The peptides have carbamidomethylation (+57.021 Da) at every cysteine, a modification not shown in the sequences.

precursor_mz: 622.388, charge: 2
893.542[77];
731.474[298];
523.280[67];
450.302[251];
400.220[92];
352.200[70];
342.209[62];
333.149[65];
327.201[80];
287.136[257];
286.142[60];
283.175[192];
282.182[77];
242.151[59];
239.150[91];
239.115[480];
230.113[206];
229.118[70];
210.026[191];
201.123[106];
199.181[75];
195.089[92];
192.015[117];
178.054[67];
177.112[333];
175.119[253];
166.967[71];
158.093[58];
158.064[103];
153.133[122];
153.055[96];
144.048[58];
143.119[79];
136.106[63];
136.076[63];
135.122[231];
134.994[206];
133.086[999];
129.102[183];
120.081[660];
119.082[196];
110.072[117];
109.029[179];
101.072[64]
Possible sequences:
#1 TQGIIPLAPISK[Label:13C(6)] - 99%
Calculated monoisotopic mass: 1242.7643 Da | Backbone bonds with an ion: 6 of 11 | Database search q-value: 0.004 | Protein match: Integrator complex subunit 13 (IntS13, Q8QZV7) | Location: 38-49 | Order not shown by the fragments: T1-Q2, P6-A8, P9-S11
Matched peaks: 101.072 Q immonium, 135.122 y1-H2O, 136.106 y1-NH3, 153.133 y1, 230.113 b2, 287.136 b3, 400.220 b4, 450.302 y4, 731.474 y7

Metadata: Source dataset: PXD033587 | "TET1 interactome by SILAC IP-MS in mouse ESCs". Biological source: Mus musculus. Peptides were generated by digestion with trypsin. Recorded with HCD fragmentation (instrument: LTQ Orbitrap Velos).